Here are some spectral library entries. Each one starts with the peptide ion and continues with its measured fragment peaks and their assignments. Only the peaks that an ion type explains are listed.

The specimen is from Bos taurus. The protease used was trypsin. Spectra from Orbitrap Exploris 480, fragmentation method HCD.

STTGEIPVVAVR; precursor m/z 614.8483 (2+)
m/z 161.092, Int. 12 a2;
m/z 171.076, Int. 8 b2-H2O;
m/z 175.119, Int. 10 y1;
m/z 189.087, Int. 7 b2;
m/z 272.124, Int. 9 b3-H2O;
m/z 288.119, Int. 18 TGE internal;
m/z 640.414, Int. 100 y6;
m/z 753.498, Int. 22 y7;
m/z 882.539, Int. 8 y8;
m/z 939.561, Int. 24 y9;
m/z 1040.611, Int. 18 y10
Conf.: 99%

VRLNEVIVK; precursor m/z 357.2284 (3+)
m/z 120.081, Int. 66 b2-NH3^2;
m/z 129.102, Int. 74 y1-H2O;
m/z 130.086, Int. 51 y1-NH3;
m/z 147.113, Int. 100 y1;
m/z 239.150, Int. 28 b2-NH3;
m/z 246.181, Int. 52 y2;
m/z 256.177, Int. 17 b2;
m/z 359.265, Int. 35 y3;
m/z 483.303, Int. 43 b4;
m/z 584.351, Int. 39 a5;
m/z 595.318, Int. 16 b5-NH3;
m/z 612.346, Int. 62 b5
Conf.: 99%